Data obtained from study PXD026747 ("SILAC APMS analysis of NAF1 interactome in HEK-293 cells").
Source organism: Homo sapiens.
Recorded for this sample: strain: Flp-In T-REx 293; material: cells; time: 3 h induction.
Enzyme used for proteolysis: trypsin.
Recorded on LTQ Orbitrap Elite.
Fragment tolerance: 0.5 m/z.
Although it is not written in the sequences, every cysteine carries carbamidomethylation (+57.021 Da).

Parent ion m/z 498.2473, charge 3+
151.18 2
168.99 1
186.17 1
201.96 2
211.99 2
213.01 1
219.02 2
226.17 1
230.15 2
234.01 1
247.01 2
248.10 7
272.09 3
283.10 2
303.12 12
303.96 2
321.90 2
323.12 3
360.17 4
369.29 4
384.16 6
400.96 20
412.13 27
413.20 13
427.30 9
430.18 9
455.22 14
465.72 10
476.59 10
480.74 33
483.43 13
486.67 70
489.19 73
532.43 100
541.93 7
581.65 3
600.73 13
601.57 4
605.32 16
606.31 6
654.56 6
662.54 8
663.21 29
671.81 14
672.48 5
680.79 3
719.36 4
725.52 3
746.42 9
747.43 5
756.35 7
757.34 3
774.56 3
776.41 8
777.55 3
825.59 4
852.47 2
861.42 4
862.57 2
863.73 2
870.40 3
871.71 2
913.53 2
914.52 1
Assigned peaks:
151.18 y_1 +K[+4.0251]
605.32 y_6
303.12 y_6²⁺
719.36 y_7 +N
360.17 y_7²⁺
532.43 y_10²⁺ +PDK[+4.0251]
600.73 y_11²⁺ +H
400.96 y_11³⁺
455.22 y_12³⁺ +Y
430.18 b_3 +EYH
774.56 b_6 +PDK[+4.0251]
671.81 b_12²⁺
248.10 y_2-H2O
412.13 b_3-H2O
756.35 b_6-H2O
870.40 b_7-H2O
663.21 b_12-H2O²⁺ or b_12-NH3²⁺
606.31 y_6 iso1
757.34 b_6-H2O iso1
Leading candidate: EYHPDK[+4.0251]NPNAGDK[+4.0251] (0.99)
Modifications: a SILAC label on K6 and a SILAC label on K13
Chemical formula: C63H85[2H]8N19O23
Error: +0.5 ppm
Backbone bonds with an ion: 6 of 12
From protein: DnaJ homolog subfamily A member 2 (DNAJA2, O60884)
Precursor neutral mass: 1491.720 Da
Order not fixed by the main ion series: P4-K6, P8-D12